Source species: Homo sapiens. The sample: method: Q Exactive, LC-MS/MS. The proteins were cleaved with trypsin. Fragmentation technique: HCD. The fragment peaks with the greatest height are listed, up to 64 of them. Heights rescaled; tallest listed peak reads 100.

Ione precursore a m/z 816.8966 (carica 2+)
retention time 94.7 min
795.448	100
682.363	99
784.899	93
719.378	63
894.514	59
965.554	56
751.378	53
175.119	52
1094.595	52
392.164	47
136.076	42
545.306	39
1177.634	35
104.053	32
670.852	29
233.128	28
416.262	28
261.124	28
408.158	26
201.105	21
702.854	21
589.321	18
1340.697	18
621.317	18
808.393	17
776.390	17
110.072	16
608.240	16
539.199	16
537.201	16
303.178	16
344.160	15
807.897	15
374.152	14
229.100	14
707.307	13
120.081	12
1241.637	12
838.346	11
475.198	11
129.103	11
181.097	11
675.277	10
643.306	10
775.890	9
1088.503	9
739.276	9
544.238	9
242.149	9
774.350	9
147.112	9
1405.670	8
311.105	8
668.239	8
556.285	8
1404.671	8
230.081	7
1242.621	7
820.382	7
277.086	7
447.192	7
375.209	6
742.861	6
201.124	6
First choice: MPYM[Oxidation]EAVIHEIQR (prob. 99%)
Modified residues: oxidation on M4 | Formula: C71H113N19O21S2 | Theoretical neutral mass: 1631.7800 Da | Error: -0.8 ppm | Intensity explained: 89% | Cleavages seen: 12 of 12 | Residues the ladder does not order: none
Fragment ions:
- imm. M, 104.05
- imm. H, 110.07
- imm. Y, 136.08
- y1, 175.12
- a2, 201.11
- b2, 229.10
- internal-PY-CO, 233.13
- internal-IQ, 242.15
- internal-PY, 261.12
- internal-M[Oxidation]E, 277.09
- y2, 303.18
- internal-YM[Oxidation], 311.11
- b3-H2O, 374.15
- b3, 392.16
- internal-PYM[Oxidation], 408.16
- y3, 416.26
- internal-M[Oxidation]EAV, 447.19
- b4-CH4SO, 475.20
- internal-PYM[Oxidation]E, 537.20
- b4, 539.20
- y4, 545.31
- y10-CH4SO^2+, 589.32
- internal-PYM[Oxidation]EA, 608.24
- y10^2+, 621.32
- b5, 668.24
- y11-CH4SO^2+, 670.85
- b6-CH4SO, 675.28
- y5, 682.36
- y11^2+, 702.85
- internal-PYM[Oxidation]EAV, 707.31
- y12-CH4SO^2+, 719.38
- b6, 739.28
- y12-NH3^2+, 742.86
- y12^2+, 751.38
- b7-CH4SO, 774.35
- prec-CH4SO^2+, 784.90
- y6, 795.45
- prec-H2O^2+, 807.90
- prec-NH3^2+, 808.39
- b7, 838.35
- y7, 894.51
- y8, 965.55
- b9, 1088.50
- y9, 1094.60
- y10-CH4SO, 1177.63
- y10, 1241.64
- y11-CH4SO, 1340.70